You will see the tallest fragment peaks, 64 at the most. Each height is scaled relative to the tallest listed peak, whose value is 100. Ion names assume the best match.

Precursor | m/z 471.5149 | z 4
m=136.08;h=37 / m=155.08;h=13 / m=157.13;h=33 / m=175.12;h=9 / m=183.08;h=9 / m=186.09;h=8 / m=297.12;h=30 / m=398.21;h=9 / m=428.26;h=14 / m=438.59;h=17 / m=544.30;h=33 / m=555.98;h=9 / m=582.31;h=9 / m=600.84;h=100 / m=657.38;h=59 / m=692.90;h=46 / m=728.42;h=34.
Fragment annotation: y1 +R 175.12 | y8++ 544.30 | y9++ +I 600.84 | y10++ +I 657.38 | y10+++ 438.59 | y11++ +A 692.90 | y12++ +A 728.42 | b2-H2O 183.08 | b3-H2O 297.12 | internal AN 186.09
Suggested sequence: EANLAAIIERLQEKER [0.90]
Formula: C80H139N25O27 | Explained intensity: 74% | Cleavages seen: 6 of 15 | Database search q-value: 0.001 | Protein match: Stathmin-2 (STMN2, Q93045) | Position in protein: 147-162 | Species: Homo sapiens | Measured neutral mass: 1882.030 Da | Order taken from the database: E1-L4, E9-E15

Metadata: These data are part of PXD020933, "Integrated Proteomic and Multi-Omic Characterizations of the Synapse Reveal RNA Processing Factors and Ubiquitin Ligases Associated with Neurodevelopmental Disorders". Species in the dataset: Homo sapiens and Mus musculus. The sample: material: fetal cortex; time: third trimester; extract: postsynaptic density fraction. Protease for the digest: trypsin. MS2 spectra: HCD, acquired on Q Exactive.